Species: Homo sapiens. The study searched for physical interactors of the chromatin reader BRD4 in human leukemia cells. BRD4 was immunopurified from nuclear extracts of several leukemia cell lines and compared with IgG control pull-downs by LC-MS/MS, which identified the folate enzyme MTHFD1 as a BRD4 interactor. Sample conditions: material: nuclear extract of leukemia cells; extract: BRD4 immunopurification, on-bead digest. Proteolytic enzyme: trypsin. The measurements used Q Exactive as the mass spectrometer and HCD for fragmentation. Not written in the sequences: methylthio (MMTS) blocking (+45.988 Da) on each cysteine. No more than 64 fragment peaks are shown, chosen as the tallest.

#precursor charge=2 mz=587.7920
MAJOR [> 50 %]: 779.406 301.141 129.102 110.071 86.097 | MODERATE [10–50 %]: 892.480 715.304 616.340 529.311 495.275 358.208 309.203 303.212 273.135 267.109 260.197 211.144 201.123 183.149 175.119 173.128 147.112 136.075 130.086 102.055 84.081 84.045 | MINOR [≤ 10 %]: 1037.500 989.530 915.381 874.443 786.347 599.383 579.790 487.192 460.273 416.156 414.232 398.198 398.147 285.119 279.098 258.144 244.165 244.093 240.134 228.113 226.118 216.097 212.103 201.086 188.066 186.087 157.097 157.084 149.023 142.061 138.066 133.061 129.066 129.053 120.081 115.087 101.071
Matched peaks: 84.045 [imm E-H2O]; 84.081 [imm K-NH3]; 86.097 [imm L/I]; 102.055 [imm E]; 110.071 [imm H]; 129.102 [y(1)-H2O]; 130.086 [y(1)-NH3]; 136.075 [imm Y]; 147.112 [y(1)]; 260.197 [y(2)]; 273.135 [a(2)]; 398.147 [b(3)-H2O]; 416.156 [b(3)]; 460.273 [y(4)]; 487.192 [b(4)]; 715.304 [b(6)]; 786.347 [b(7)]; 874.443 [y(8)]; 915.381 [b(8)]; 1037.500 [y(9)]
Ranking:
1) HYDAVEAELK - near certain, 99%
Explained intensity: 47%; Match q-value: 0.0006; Observed mass: 1173.569 Da; Peptide ends: one end was not made by the enzyme